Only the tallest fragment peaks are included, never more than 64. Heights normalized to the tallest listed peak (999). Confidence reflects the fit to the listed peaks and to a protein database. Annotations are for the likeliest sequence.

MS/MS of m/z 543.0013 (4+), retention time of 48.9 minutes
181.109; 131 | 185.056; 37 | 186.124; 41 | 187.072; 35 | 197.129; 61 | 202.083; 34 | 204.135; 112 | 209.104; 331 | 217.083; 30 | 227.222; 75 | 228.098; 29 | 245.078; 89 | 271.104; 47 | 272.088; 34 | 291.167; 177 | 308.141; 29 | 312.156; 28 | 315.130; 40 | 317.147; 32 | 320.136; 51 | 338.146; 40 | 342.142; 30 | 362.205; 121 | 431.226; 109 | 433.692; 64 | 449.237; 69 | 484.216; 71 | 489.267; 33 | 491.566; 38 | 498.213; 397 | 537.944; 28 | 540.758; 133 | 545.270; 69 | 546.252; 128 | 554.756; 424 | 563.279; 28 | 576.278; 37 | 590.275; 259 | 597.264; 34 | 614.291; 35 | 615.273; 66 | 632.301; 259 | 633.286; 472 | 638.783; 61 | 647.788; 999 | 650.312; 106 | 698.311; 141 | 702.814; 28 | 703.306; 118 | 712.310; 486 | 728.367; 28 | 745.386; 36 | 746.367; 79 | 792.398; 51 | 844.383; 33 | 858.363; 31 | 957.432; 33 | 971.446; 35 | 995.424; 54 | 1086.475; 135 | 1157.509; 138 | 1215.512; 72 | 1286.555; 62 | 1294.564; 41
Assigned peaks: nothing assigned
Assignment: no reliable match
Observed mass: 2167.976 Da

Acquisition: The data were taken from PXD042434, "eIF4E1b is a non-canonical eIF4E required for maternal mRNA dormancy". Species: Danio rerio. Proteins were subjected to digestion with trypsin. Method used for fragmentation: HCD.